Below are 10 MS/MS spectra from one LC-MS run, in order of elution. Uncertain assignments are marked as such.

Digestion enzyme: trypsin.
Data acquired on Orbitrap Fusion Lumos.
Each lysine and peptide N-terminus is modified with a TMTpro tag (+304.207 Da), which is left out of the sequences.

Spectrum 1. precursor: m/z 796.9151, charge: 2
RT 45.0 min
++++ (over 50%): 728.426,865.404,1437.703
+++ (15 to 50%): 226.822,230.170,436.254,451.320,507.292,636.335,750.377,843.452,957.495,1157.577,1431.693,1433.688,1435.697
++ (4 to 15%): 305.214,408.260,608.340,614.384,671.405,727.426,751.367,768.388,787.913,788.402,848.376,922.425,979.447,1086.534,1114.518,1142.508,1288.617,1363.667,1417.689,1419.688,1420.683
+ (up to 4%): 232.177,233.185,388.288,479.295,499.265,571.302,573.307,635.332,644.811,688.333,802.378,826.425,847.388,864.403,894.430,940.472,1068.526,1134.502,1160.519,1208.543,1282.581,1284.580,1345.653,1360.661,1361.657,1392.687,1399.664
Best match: MAENN(deam)GGYK
Certainty: very strong, 99%
Modified residues: deamidation on N5; Share of listed intensity explained: 63%; Cleavages seen: 8 of 8; Stretches of unproven order: none
Ion assignments: 305.214 intact tag, 408.260 a1, 436.254 b1, 451.320 y1, 479.295 a2, 507.292 b2, 608.340 a3, 614.384 y2, 636.335 b3, 671.405 y3, 728.426 y4, 750.377 b4, 787.913 precursor-H2O^2, 788.402 precursor-NH3^2, 826.425 y5-NH3, 843.452 y5, 847.388 b5-H2O, 848.376 b5-NH3, 865.404 b5, 894.430 a6, 922.425 b6, 940.472 y6-NH3, 957.495 y6, 979.447 b7, 1068.526 y7-H2O, 1086.534 y7, 1114.518 a8, 1142.508 b8, 1157.577 y8

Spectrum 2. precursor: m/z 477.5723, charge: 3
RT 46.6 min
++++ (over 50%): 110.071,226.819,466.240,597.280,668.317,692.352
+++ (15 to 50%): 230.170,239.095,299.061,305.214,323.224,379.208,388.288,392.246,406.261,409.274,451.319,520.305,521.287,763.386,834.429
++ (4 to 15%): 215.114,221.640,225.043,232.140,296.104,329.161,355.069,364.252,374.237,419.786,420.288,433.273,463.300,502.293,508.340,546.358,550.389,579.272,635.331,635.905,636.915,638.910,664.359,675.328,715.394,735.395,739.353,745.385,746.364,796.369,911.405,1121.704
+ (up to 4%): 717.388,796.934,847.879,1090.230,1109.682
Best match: SQN(deam)GAAMSFGR
Certainty: very strong, 99%
Modified residues: deamidation on N3; Share of listed intensity explained: 56%; Cleavages seen: 9 of 10; Stretches of unproven order: G10-R11
Ion assignments: 215.114 y2-NH3, 232.140 y2, 305.214 intact tag, 364.252 a1, 379.208 y3, 392.246 b1, 466.240 y4, 502.293 b2-H2O, 520.305 b2, 579.272 y5-H2O, 597.280 y5, 635.331 b3, 664.359 a4, 668.317 y6, 675.328 b4-NH3, 692.352 b4, 735.395 a5, 739.353 y7, 745.385 b5-H2O, 746.364 b5-NH3, 763.386 b5, 796.369 y8, 834.429 b6, 911.405 y9

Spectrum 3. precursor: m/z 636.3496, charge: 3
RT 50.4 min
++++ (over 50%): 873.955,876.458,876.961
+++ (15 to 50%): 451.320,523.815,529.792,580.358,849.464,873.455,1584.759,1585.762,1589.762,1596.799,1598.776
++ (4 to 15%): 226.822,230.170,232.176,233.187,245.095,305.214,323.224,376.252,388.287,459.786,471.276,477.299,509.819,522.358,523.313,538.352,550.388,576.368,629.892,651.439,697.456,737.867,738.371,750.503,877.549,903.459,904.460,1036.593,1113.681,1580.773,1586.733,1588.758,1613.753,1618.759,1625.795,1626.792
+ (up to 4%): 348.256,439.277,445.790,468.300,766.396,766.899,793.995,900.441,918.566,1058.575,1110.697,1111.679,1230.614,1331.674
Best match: ATVTGDGLSQEAK with a sodium ion in place of a proton (+21.982 Da); the site is not settled
Certainty: weak, 40%
Ion assignments: 305.214 intact tag, 348.256 a1, 376.252 b1, 451.320 y1, 477.299 b2, 522.358 y2, 529.792 y7^2, 576.368 b3, 766.396 y12^2, 766.899 y12^2+i, 849.464 b6, 1058.575 y7, 1331.674 y10

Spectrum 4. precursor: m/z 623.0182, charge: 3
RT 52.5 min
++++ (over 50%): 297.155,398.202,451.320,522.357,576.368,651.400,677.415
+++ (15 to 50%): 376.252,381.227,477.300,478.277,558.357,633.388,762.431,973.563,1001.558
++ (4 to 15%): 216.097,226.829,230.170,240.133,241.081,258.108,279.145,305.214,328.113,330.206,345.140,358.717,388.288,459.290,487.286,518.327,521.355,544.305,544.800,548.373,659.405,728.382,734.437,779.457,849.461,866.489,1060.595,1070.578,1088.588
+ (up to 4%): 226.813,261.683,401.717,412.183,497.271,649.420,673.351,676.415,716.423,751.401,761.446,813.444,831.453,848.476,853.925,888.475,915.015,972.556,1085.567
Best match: not identified

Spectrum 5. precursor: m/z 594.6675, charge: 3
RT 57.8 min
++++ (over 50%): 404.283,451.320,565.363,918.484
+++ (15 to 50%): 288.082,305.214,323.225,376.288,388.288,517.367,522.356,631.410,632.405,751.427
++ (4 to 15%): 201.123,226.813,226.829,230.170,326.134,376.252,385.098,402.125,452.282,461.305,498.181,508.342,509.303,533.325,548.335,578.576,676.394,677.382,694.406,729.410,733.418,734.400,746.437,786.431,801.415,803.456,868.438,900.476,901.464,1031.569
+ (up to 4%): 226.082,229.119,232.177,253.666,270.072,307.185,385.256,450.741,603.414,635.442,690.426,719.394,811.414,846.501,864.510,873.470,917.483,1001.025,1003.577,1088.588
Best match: VLNN(deam)GDLGENK
Certainty: strong, 95%
Lower-ranked matches: VLN(deam)NGDLGENK (very weak, 5%)
Too few site-determining ions to place the modification firmly.
Modified residues: deamidation on N4; Share of listed intensity explained: 76%; Cleavages seen: 10 of 10; Stretches of unproven order: none
Ion assignments (best match): 201.123 internal DL-CO, 229.119 internal DL, 288.082 internal N(deam)GD, 305.214 intact tag, 376.288 a1, 402.125 internal NN(deam)GD, 404.283 b1, 451.320 y1, 517.367 b2, 548.335 y2-NH3, 565.363 y2, 603.414 a3, 631.410 b3, 676.394 y3-H2O, 677.382 y3-NH3, 694.406 y3, 729.410 b4-NH3, 733.418 y4-H2O, 734.400 y4-NH3, 746.437 b4, 751.427 y4, 786.431 b5-NH3, 803.456 b5, 846.501 y5-H2O, 864.510 y5, 900.476 b6-H2O, 901.464 b6-NH3, 918.484 b6, 1003.577 a7, 1031.569 b7, 1088.588 b8

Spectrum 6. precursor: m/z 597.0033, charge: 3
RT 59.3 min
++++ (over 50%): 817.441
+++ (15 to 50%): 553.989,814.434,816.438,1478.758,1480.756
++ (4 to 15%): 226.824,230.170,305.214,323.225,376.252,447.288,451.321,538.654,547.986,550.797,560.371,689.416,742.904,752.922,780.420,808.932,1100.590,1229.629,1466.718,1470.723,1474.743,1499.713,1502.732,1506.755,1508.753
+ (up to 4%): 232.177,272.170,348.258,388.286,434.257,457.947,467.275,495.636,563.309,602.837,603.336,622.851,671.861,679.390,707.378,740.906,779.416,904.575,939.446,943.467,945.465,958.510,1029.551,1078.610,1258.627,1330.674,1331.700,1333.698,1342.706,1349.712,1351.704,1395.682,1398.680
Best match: AAIEAAGGKIEE with a sodium ion in place of a proton (+21.982 Da); the site is not settled
Certainty: weak, 40%
Ion assignments: 305.214 intact tag, 348.258 a1, 376.252 b1, 447.288 b2, 550.797 y8^2, 560.371 b3, 671.861 y10^2, 689.416 b4, 707.378 y11^2, 958.510 y6, 1029.551 y7, 1100.590 y8, 1229.629 y9, 1342.706 y10

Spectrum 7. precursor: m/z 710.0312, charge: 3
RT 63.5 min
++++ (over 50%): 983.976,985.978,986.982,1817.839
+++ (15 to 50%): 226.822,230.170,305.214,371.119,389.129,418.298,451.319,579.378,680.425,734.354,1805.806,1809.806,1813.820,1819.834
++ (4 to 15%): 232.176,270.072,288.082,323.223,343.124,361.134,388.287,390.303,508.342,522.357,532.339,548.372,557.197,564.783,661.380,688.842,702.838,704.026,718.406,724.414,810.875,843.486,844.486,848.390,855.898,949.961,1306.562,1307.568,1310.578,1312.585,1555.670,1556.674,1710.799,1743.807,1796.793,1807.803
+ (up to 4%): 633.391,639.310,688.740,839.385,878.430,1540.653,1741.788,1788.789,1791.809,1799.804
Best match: INEGPYQFESEGK, carrying a sodium ion in place of a proton (+21.982 Da) at an undetermined site
Certainty: strong, 90%
Ion assignments: 305.214 intact tag, 390.303 a1, 418.298 b1, 451.319 y1, 508.342 y2, 532.339 b2, 633.391 a3, 661.380 b3, 704.026 precursor-H2O^3, 718.406 b4, 724.414 y4, 734.354 y10^2, 855.898 y12^2, 1710.799 y12

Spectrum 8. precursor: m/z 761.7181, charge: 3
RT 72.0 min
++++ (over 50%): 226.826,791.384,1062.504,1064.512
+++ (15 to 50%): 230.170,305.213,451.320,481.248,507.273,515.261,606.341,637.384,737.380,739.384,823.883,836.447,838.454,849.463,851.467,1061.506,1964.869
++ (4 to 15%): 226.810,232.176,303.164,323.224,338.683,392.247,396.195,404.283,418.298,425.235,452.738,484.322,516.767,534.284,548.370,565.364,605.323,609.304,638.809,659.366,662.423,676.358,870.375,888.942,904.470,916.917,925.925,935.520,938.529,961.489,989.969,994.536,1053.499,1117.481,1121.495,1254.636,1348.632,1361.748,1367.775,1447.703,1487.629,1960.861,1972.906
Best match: no peptide assigned

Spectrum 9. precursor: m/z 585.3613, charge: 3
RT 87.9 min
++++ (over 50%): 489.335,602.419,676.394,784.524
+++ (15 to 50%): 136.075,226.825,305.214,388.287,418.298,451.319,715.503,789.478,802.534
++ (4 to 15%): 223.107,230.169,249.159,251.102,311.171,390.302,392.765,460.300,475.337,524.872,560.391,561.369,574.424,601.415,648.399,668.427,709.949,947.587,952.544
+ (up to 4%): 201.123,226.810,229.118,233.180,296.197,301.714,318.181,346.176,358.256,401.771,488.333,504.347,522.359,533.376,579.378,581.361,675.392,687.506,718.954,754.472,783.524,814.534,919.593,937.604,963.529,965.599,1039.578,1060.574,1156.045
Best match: IALISYID(-h2o)GAK
Certainty: strong, 90%
Modified residues: dehydration on D8; Share of listed intensity explained: 77%; Cleavages seen: 10 of 10; Protein: Large ribosomal subunit protein uL2 (rplB, Q6MJ17); Position in protein: 91-101; Taxon: Bdellovibrio bacteriovorus; Stretches of unproven order: none
Ion assignments: 136.075 Y immonium, 201.123 internal IS, 223.107 internal SY-CO, 251.102 internal SY, 305.214 intact tag, 390.302 a1, 418.298 b1, 451.319 y1, 489.335 b2, 504.347 y2-H2O, 522.359 y2, 561.369 y3-H2O, 574.424 a3, 579.378 y3, 602.419 b3, 676.394 y4, 687.506 a4, 715.503 b4, 784.524 b5-H2O, 789.478 y5, 802.534 b5, 937.604 a6, 947.587 b6-H2O, 952.544 y6, 965.599 b6, 1039.578 y7

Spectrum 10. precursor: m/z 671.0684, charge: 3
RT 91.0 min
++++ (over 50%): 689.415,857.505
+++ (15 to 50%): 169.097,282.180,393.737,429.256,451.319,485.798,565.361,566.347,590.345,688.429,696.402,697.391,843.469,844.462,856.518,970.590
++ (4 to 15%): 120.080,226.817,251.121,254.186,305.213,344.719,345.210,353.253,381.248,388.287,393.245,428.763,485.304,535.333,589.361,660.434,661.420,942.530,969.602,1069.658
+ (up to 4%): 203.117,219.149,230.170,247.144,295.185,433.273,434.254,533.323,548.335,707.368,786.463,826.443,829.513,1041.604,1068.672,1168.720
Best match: Q(deam)VGVPALVVFMNK
Certainty: very strong, 98%
Modified residues: deamidation on Q1; Share of listed intensity explained: 58%; Cleavages seen: 12 of 12; Protein: Elongation factor Tu (tuf, Q6MJ00); Position in protein: 125-137; Taxon: Bdellovibrio bacteriovorus; Stretches of unproven order: none
Ion assignments: 120.080 F immonium, 169.097 internal PA, 219.149 internal VF-CO, 247.144 internal VF, 282.180 internal PAL, 305.213 intact tag, 381.248 internal VPAL, 434.254 b1, 451.319 y1, 533.323 b2, 548.335 y2-NH3, 565.361 y2, 590.345 b3, 661.420 a4, 689.415 b4, 696.402 y3, 786.463 b5, 826.443 y4-NH3, 829.513 a6, 843.469 y4, 857.505 b6, 942.530 y5, 970.590 b7, 1041.604 y6, 1069.658 b8, 1168.720 b9